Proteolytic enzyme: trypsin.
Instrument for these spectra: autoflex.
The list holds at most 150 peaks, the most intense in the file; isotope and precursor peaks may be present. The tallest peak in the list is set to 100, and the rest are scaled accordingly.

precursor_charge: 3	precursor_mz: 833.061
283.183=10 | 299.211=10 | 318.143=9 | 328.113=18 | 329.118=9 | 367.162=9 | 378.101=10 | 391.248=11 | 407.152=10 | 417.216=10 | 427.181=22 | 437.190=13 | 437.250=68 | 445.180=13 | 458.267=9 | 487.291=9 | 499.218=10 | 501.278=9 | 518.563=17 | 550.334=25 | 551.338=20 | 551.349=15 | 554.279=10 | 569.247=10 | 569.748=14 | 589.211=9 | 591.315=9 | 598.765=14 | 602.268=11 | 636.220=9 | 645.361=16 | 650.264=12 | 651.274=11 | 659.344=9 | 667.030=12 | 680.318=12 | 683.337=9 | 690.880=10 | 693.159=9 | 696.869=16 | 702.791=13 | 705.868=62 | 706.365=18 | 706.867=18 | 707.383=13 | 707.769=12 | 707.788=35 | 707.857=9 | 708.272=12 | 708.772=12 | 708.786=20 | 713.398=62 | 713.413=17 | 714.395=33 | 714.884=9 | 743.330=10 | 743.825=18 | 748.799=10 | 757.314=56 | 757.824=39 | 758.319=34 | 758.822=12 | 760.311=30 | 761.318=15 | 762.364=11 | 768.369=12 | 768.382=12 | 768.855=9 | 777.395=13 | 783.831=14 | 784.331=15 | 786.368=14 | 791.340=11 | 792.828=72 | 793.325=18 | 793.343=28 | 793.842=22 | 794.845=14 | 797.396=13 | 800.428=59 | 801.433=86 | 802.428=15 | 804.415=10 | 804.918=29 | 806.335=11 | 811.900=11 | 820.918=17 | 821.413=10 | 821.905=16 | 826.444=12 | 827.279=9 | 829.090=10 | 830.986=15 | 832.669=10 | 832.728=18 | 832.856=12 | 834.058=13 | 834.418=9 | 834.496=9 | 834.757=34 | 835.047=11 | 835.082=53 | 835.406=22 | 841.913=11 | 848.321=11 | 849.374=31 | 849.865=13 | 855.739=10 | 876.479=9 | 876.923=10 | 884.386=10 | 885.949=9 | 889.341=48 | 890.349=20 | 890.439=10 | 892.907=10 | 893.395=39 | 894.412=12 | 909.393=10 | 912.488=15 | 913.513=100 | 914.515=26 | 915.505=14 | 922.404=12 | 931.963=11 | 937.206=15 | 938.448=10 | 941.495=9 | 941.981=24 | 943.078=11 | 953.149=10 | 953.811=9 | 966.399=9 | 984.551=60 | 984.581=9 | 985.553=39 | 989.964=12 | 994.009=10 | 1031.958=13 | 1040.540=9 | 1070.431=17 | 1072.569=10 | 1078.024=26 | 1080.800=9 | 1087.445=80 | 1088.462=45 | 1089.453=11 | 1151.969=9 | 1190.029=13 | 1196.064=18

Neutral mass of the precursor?
Result 2496.161 Da; calc: (m/z − 1.00728) × 3.

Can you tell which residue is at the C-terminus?
Residue: histidine (H).

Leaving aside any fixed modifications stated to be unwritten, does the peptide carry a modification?
Yes, the peptide has carbamidomethylation on C1.

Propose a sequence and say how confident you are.
C[Carbamidomethyl]VEHAYEPTPDDVAISYLPLAH (confident)

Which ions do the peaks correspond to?
437.250 [y4], 550.334 [y5], 713.398 [y6], 800.428 [y7], 913.513 [y8], 984.551 [y9], 705.868 [y13^2], 804.918 [y15^2], 760.311 [b6], 889.341 [b7], 445.180 [b7^2], 1087.445 [b9], 650.264 [b11^2], 707.788 [b12^2], 757.314 [b13^2], 792.828 [b14^2], 849.374 [b15^2], 892.907 [b16^2], 696.869 [y13-H2O^2], 783.831 [b14-H2O^2], 328.113 [int PDD], 427.181 [int PDDV], 487.291 [int YLPL], 329.118 [int PDD M+1], 706.365 [y13^2 M+1], 706.867 [y13^2 M+2], 714.395 [y6 M+1], 761.318 [b6 M+1], 784.331 [b14-H2O^2 M+1], 793.325 [b14^2 M+1], 890.349 [b7 M+1], 914.515 [y8 M+1], 985.553 [y9 M+1]

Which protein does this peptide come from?
Long-chain-fatty-acid--CoA ligase 5 (ACSL5, Q9ULC5), residues 288 to 309.

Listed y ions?
y4, y5, y6, y7, y8, y9, y13 and y15.

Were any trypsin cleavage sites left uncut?
Zero.

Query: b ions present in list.
b6, b7, b9, b11, b12, b13, b14, b15 and b16.